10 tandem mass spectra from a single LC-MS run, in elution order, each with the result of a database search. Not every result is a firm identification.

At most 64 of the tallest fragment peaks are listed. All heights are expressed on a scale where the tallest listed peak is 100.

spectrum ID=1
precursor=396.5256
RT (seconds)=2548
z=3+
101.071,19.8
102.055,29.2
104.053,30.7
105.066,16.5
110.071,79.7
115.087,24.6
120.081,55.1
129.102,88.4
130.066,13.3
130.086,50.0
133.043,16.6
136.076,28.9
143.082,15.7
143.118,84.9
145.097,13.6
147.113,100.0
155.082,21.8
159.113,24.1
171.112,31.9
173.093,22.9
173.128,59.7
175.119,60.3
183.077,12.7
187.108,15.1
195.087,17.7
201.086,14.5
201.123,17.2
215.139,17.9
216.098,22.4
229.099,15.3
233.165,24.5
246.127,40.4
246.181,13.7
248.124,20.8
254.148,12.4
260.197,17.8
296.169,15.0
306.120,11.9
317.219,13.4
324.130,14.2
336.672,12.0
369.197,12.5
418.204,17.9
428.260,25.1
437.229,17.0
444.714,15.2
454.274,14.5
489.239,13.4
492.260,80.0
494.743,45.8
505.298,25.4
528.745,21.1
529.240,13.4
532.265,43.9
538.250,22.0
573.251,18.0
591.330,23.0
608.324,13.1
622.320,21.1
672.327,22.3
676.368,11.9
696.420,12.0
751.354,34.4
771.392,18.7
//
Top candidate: IEGHEFDNVK (99%)
Precursor error: -5.8 ppm
Peak labels:
m/z 147.11: y(1)+
m/z 129.10: y(1)-H2O+
m/z 110.07: imm(H)
m/z 120.08: imm(F)
m/z 130.09: y(1)-NH3+
m/z 102.06: imm(E)
m/z 622.32: y(5)+
m/z 528.75: y(9)-H2O++
m/z 215.14: a(2)+
m/z 444.71: y(7)++
m/z 324.13: int EGH
m/z 246.18: y(2)+
m/z 306.12: int EGH-H2O

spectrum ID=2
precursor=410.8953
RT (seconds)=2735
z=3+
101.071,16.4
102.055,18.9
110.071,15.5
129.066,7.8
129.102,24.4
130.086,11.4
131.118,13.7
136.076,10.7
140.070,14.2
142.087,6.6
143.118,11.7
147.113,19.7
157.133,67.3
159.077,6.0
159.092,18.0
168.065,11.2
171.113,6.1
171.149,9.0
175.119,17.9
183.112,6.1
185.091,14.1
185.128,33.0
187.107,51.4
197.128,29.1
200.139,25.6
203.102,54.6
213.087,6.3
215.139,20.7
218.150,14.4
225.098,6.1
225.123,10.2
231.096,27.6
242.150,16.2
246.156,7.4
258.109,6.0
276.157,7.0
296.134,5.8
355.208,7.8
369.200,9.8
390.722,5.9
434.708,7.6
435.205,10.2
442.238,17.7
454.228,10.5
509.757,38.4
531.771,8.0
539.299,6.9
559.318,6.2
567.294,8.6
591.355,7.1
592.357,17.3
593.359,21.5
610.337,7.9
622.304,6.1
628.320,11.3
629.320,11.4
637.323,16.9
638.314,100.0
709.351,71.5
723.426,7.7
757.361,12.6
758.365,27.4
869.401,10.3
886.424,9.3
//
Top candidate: EIAGHLAGLGHR (90%)
Precursor error: +0.9 ppm
Peak labels:
m/z 215.14: a(2)+
m/z 102.06: a(1)+
m/z 175.12: y(1)+
m/z 110.07: imm(H)
m/z 225.12: b(2)-H2O+
m/z 369.20: y(3)+
m/z 610.34: y(6)+
m/z 723.43: y(7)+
Probably co-isolated: TELQEWSHAK/3 at m/z 410.20, with y(1)+ 147.11, y(2)+ 218.15, b(2)+ 231.10, y(3)+ 355.21, y(4)+ 442.24, y(5)+ 628.32, y(6)+ 757.36

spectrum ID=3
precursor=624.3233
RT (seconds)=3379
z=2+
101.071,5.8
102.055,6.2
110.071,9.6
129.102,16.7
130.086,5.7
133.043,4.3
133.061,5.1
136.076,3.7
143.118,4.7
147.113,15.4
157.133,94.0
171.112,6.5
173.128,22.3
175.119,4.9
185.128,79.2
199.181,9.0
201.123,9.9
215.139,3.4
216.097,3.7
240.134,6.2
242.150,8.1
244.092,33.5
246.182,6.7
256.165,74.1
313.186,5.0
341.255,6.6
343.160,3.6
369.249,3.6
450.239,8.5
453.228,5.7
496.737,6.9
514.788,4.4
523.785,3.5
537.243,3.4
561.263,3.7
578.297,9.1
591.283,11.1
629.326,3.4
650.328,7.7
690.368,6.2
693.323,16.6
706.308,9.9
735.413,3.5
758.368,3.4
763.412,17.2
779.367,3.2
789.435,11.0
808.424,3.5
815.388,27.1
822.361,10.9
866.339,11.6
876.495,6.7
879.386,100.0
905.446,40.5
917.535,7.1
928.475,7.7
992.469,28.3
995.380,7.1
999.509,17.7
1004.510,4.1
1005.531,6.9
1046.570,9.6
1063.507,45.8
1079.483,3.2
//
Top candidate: AIALGEDQGM(ox)VK (90%)
Precursor error: +7.5 ppm
Peak labels:
m/z 879.39: y(8)+
m/z 157.13: a(2)+
m/z 185.13: b(2)+
m/z 256.17: b(3)+
m/z 1063.51: y(10)+
m/z 244.09: int DQ
m/z 992.47: y(9)+
m/z 815.39: y(8)-CH4SO+
m/z 999.51: y(10)-CH4SO+
m/z 129.10: y(1)-H2O+
m/z 693.32: y(6)+
m/z 147.11: y(1)+
m/z 822.36: y(7)+
m/z 578.30: y(5)+
m/z 450.24: y(4)+
m/z 242.15: int ALG
m/z 928.48: y(9)-CH4SO+
m/z 496.74: y(9)++
m/z 246.18: y(2)+
m/z 341.26: a(4)+
m/z 171.11: int LG
m/z 102.06: imm(E)
m/z 101.07: imm(Q)
m/z 130.09: y(1)-NH3+
m/z 143.12: int LG-CO
m/z 216.10: int DQ-CO
m/z 561.26: y(5)-NH3+
m/z 369.25: b(4)+
m/z 758.37: y(7)-CH4SO+
m/z 629.33: y(6)-CH4SO+
Probably co-isolated: IIGDHGGIIEC(cam)DSQNSR/3 at m/z 624.29, with y(1)+ 175.12, y(5)+ 591.28, b(7)+ 650.33, y(6)+ 706.31, b(8)+ 763.41, y(7)+ 866.34, b(9)+ 876.50, y(8)+ 995.38, b(10)+ 1005.53

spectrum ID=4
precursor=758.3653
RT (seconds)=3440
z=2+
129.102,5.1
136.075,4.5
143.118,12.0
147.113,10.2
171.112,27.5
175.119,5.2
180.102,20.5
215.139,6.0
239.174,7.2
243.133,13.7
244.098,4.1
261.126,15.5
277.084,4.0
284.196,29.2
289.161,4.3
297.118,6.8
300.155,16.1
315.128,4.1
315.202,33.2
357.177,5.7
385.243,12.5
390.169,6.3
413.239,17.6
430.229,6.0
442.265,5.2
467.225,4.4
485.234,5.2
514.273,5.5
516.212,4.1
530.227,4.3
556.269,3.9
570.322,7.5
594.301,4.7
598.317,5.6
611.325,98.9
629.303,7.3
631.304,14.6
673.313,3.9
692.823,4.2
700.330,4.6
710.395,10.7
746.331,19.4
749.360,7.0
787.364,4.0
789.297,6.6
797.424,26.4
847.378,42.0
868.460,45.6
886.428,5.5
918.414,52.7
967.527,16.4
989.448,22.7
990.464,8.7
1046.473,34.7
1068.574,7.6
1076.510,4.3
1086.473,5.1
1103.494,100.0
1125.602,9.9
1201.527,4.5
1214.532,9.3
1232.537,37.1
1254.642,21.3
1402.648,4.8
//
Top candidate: LGLEGGAATDSNDPAK (99%)
Precursor error: -3.4 ppm
Peak labels:
m/z 1103.49: y(12)+
m/z 918.41: y(9)+
m/z 847.38: y(8)+
m/z 1232.54: y(13)+
m/z 1046.47: y(11)+
m/z 315.20: y(3)+
m/z 284.20: b(3)+
m/z 171.11: b(2)+
m/z 989.45: y(10)+
m/z 746.33: y(7)+
m/z 413.24: b(4)+
m/z 300.16: int GLE
m/z 631.30: y(6)+
m/z 243.13: int LE
m/z 385.24: a(4)+
m/z 143.12: a(2)+
m/z 147.11: y(1)+
m/z 1214.53: y(13)-H2O+
m/z 570.32: a(7)+
m/z 749.36: p-H2O++
m/z 430.23: y(4)+
m/z 215.14: int LE-CO
m/z 357.18: int GLEG
m/z 598.32: b(7)+
m/z 1086.47: y(12)-NH3+
m/z 129.10: y(1)-H2O+
m/z 1402.65: y(15)+
m/z 1201.53: b(13)+
m/z 692.82: y(15)-H2O++
m/z 315.13: int EGGA
m/z 673.31: y(14)++
Probably co-isolated: IM(ox)EGTVASVPPQGGR/2 at m/z 757.88, with y(1)+ 175.12, b(2)+ 261.13, y(3)+ 289.16, b(3)+ 390.17, y(5)+ 514.27, y(6)+ 611.33, y(7)+ 710.40, y(8)+ 797.42, y(9)+ 868.46, y(10)+ 967.53, y(11)+ 1068.57, y(12)+ 1125.60, y(13)+ 1254.64

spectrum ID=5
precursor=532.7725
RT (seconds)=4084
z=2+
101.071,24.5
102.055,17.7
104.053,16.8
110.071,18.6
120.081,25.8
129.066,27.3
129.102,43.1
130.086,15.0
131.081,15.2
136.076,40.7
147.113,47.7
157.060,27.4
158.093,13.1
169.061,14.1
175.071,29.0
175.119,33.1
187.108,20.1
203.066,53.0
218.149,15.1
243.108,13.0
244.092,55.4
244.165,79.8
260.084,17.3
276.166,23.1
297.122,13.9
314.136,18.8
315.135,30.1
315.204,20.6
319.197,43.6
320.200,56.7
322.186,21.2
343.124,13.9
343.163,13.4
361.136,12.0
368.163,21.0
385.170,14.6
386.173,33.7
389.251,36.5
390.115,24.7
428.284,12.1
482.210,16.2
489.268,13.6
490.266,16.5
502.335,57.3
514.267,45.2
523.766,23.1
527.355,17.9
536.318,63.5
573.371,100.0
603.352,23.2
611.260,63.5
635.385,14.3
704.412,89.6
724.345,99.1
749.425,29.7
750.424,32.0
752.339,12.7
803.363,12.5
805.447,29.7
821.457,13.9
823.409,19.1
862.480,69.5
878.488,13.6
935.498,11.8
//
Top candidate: SDGTMALITR (50%); SDGTMALLTR (50%)
I/L variants: identical fragment masses.
Peak labels (best match):
m/z 573.37: y(5)+
m/z 704.41: y(6)+
m/z 862.48: y(8)+
m/z 502.34: y(4)+
m/z 203.07: b(2)+
m/z 389.25: y(3)+
m/z 175.12: y(1)+
m/z 175.07: a(2)+
m/z 523.77: p-H2O++
m/z 276.17: y(2)+
m/z 260.08: b(3)+
m/z 104.05: imm(M)
m/z 343.12: b(4)-H2O+
m/z 158.09: y(1)-NH3+
m/z 361.14: b(4)+
Probably co-isolated: AGDVIEC(cam)FR/2 at m/z 533.75, with b(2)+ 129.07, b(3)+ 244.09, y(2)+ 322.19, b(4)+ 343.16, y(4)+ 611.26, y(5)+ 724.35, y(6)+ 823.41

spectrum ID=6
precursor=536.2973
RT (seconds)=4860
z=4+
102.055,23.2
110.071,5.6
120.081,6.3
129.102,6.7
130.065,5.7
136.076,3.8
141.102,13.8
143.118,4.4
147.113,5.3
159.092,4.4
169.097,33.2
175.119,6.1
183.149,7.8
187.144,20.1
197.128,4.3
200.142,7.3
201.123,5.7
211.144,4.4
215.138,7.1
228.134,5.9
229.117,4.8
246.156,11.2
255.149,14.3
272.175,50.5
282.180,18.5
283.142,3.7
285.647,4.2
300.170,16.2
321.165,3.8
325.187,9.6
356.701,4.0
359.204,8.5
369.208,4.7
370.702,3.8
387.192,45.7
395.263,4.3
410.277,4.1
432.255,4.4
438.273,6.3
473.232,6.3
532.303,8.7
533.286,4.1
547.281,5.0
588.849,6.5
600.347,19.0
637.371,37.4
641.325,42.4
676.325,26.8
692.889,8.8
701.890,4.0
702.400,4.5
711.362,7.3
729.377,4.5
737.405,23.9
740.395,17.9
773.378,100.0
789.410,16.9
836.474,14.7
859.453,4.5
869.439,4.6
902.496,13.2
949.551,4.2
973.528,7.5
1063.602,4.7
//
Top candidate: TGKDAPAVEPLNIVHGALPSR (98%)
Precursor error: +0.4 ppm
Peak labels:
m/z 641.33: b(7)+
m/z 637.37: y(12)++
m/z 737.41: y(7)+
m/z 102.06: imm(E)
m/z 600.35: y(6)+
m/z 282.18: int ALP
m/z 740.40: b(8)+
m/z 836.47: y(8)+
m/z 325.19: int PLN
m/z 692.89: y(13)-H2O++
m/z 532.30: y(10)++
m/z 359.20: y(3)+
m/z 588.85: y(11)++
m/z 438.27: int PLNI
m/z 473.23: b(5)+
m/z 175.12: y(1)+
m/z 228.13: y(4)-NH3++
m/z 110.07: imm(H)
m/z 1063.60: y(10)+
m/z 369.21: y(7)++
m/z 869.44: b(9)+
m/z 285.65: b(6)++
m/z 949.55: y(9)+
m/z 701.89: y(13)++
m/z 370.70: b(8)++
m/z 321.17: b(7)++
Probably co-isolated: WLPEDLGSR/2 at m/z 536.77, with b(2)+ 300.17, y(4)+ 432.26, y(5)+ 547.28, y(6)+ 676.33, y(7)+ 773.38

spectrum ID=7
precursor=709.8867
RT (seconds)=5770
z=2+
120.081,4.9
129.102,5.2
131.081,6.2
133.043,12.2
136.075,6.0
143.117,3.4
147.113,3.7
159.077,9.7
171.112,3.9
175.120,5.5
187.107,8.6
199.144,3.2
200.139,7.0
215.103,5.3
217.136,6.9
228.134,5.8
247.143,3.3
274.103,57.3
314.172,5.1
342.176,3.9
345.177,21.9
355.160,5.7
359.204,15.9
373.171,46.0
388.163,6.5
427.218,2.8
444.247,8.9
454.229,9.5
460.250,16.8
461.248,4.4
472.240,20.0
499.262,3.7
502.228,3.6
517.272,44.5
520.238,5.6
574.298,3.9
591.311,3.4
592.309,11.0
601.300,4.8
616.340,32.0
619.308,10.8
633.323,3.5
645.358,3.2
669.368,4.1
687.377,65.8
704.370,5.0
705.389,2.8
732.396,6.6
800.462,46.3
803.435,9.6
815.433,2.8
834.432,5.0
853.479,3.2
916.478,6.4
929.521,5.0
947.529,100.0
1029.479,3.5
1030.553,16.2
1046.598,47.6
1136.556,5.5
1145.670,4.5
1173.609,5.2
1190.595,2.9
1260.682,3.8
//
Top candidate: SADVVFIAVGTPSR (99%)
Precursor error: +1.6 ppm
Peak labels:
m/z 947.53: y(9)+
m/z 687.38: y(7)+
m/z 274.10: b(3)+
m/z 1046.60: y(10)+
m/z 800.46: y(8)+
m/z 373.17: b(4)+
m/z 517.27: y(5)+
m/z 616.34: y(6)+
m/z 345.18: a(4)+
m/z 472.24: b(5)+
m/z 460.25: y(4)+
m/z 359.20: y(3)+
m/z 619.31: b(6)+
m/z 159.08: b(2)+
m/z 803.44: b(8)+
m/z 454.23: b(5)-H2O+
m/z 444.25: a(5)+
m/z 187.11: int DV-CO
m/z 732.40: b(7)+
m/z 131.08: a(2)+
m/z 228.13: int AVG
m/z 355.16: b(4)-H2O+
m/z 175.12: y(1)+
m/z 215.10: int DV
m/z 314.17: int DVV
m/z 929.52: y(9)-H2O+
m/z 120.08: imm(F)
m/z 601.30: b(6)-H2O+
m/z 1145.67: y(11)+
m/z 669.37: y(7)-H2O+
m/z 342.18: y(3)-NH3+
m/z 171.11: int AV
m/z 499.26: y(5)-H2O+
m/z 143.12: int AV-CO
m/z 591.31: a(6)+
m/z 247.14: int VF
m/z 199.14: int VV

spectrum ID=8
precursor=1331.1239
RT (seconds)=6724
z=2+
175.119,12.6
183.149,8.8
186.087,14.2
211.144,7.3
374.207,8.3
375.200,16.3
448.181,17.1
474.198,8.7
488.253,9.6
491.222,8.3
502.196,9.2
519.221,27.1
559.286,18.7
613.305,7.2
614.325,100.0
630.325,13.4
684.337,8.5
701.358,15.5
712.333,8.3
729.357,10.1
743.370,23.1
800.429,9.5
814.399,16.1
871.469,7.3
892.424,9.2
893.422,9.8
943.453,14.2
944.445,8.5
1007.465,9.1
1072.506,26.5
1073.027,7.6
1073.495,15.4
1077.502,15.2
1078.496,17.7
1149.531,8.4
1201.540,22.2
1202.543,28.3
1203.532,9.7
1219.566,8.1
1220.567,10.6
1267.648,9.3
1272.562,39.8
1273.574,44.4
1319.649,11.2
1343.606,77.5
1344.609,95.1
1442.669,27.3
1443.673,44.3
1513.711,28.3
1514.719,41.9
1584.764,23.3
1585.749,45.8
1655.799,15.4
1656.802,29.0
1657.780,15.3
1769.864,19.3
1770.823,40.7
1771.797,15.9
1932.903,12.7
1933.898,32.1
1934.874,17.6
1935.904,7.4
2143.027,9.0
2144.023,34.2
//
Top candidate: ANFDAPIYNAAAVAAEEEAEPAAAER (99%)
Precursor error: -0.8 ppm | Taxon: Rhizobium johnstonii
Peak labels:
m/z 614.33: y(6)+
m/z 1344.61: y(13)+ isotope
m/z 1343.61: y(13)+
m/z 1273.57: y(12)+ isotope
m/z 1443.67: b(15)-NH3+
m/z 1514.72: y(15)+ isotope
m/z 1272.56: y(12)+
m/z 1656.80: y(17)+ isotope
m/z 1202.54: b(12)-NH3+
m/z 1513.71: y(15)+
m/z 1442.67: y(14)+
m/z 519.22: b(5)+
m/z 1072.51: y(10)+
m/z 1584.76: y(16)+
m/z 743.37: y(7)+
m/z 1201.54: y(11)+
m/z 1769.86: y(18)+
m/z 559.29: int PIYNA
m/z 1078.50: b(10)+ isotope
m/z 448.18: b(4)+
m/z 375.20: y(3)+
m/z 814.40: y(8)+
m/z 701.36: a(7)+
m/z 1655.80: y(17)+
m/z 1077.50: b(10)+
m/z 186.09: b(2)+
m/z 943.45: y(9)+
m/z 630.33: int PIYNAA
m/z 1932.90: y(19)+
m/z 175.12: y(1)+
m/z 1220.57: b(12)+ isotope
m/z 729.36: b(7)+
m/z 893.42: b(8)+ isotope
m/z 488.25: int PIYN
m/z 502.20: b(5)-NH3+
m/z 892.42: b(8)+
m/z 2143.03: y(21)+
m/z 183.15: int PI-CO
m/z 491.22: a(5)+
m/z 374.21: int PIY
m/z 712.33: b(7)-NH3+
m/z 1219.57: b(12)+
m/z 211.14: int PI

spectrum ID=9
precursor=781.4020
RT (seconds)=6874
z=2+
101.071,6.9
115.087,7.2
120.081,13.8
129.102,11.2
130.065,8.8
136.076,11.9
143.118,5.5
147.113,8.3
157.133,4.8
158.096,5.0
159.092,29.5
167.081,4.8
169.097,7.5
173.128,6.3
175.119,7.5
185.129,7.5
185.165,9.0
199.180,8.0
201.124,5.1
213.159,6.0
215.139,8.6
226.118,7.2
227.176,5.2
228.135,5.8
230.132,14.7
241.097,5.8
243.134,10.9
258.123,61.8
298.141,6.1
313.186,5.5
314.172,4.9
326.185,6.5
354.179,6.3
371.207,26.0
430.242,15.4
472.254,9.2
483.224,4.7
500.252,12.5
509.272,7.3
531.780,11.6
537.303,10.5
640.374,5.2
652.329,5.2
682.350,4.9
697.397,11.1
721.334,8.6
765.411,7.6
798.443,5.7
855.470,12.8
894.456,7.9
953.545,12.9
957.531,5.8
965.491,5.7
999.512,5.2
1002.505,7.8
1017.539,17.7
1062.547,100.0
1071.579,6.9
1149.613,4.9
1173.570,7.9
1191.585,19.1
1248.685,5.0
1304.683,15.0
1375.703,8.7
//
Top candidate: WALEPAEIDGVSFK (99%)
Precursor error: +4.5 ppm
Peak labels:
m/z 1062.55: y(10)+
m/z 258.12: b(2)+
m/z 159.09: imm(W)
m/z 371.21: b(3)+
m/z 1191.59: y(11)+
m/z 1304.68: y(12)+
m/z 230.13: a(2)+
m/z 120.08: imm(F)
m/z 500.25: b(4)+
m/z 531.78: y(10)++
m/z 129.10: y(1)-H2O+
m/z 243.13: int LE
m/z 537.30: y(5)+
m/z 472.25: a(4)+
m/z 1375.70: y(13)+
m/z 215.14: int LE-CO
m/z 147.11: y(1)+
m/z 1173.57: y(11)-H2O+
m/z 894.46: y(8)+
m/z 765.41: y(7)+
m/z 169.10: int PA
m/z 185.13: int AL
m/z 298.14: int EPA
m/z 965.49: y(9)+
m/z 652.33: y(6)+
m/z 314.17: int ALE
m/z 157.13: int AL-CO

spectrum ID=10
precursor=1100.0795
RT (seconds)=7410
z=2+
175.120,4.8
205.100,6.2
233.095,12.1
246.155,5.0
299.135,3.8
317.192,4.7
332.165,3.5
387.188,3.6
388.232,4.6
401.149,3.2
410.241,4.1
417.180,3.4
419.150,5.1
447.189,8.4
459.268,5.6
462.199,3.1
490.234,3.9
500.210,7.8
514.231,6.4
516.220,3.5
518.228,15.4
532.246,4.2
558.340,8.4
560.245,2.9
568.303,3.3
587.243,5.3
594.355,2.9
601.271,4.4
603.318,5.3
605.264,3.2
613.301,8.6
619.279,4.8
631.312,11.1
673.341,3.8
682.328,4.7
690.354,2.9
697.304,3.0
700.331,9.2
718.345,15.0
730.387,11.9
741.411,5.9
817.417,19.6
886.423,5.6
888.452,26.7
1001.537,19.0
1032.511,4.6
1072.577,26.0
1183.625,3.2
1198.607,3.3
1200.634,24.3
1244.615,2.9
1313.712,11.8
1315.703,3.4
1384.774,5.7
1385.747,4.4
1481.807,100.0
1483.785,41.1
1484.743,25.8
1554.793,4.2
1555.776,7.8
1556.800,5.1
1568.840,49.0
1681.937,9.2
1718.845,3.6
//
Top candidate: TMVDALSPALQALASGDVAAAAR (99%)
Precursor error: +3.6 ppm
Peak labels:
m/z 1481.81: y(16)+
m/z 1568.84: y(17)+
m/z 888.45: y(10)+
m/z 1072.58: y(12)+
m/z 1200.63: y(13)+
m/z 817.42: y(9)+
m/z 1001.54: y(11)+
m/z 518.23: b(5)+
m/z 718.35: b(7)+
m/z 233.10: b(2)+
m/z 730.39: y(8)+
m/z 1313.71: y(14)+
m/z 631.31: b(6)+
m/z 700.33: b(7)-H2O+
m/z 1681.94: y(18)+
m/z 613.30: b(6)-H2O+
m/z 447.19: b(4)+
m/z 558.34: y(6)+
m/z 500.21: b(5)-H2O+
m/z 205.10: a(2)+
m/z 741.41: y(16)++
m/z 1384.77: y(15)+
m/z 459.27: y(5)+
m/z 886.42: b(9)+
m/z 603.32: a(6)+
m/z 246.16: y(2)+
m/z 175.12: y(1)+
m/z 317.19: y(3)+
m/z 388.23: y(4)+
m/z 410.24: int PALQ
m/z 490.23: a(5)+
m/z 387.19: int DALS
m/z 332.17: b(3)+
m/z 417.18: int MVDA
m/z 1198.61: b(12)+
m/z 1183.63: y(13)-NH3+
m/z 690.35: a(7)+

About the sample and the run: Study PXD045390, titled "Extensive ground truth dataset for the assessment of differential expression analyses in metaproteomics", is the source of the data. FASP (pure cultures, matrix 1) or S-Trap (matrices 2, 3) lysis and tryptic digestion, C18 desalting; peptides mixed at defined ratios; 1 µg on 75 cm C18 nanoLC, 140 min gradient, Orbitrap Exploris 480 DDA top15. The digestion used trypsin. Fragmentation by HCD; spectra measured on Orbitrap Exploris 480.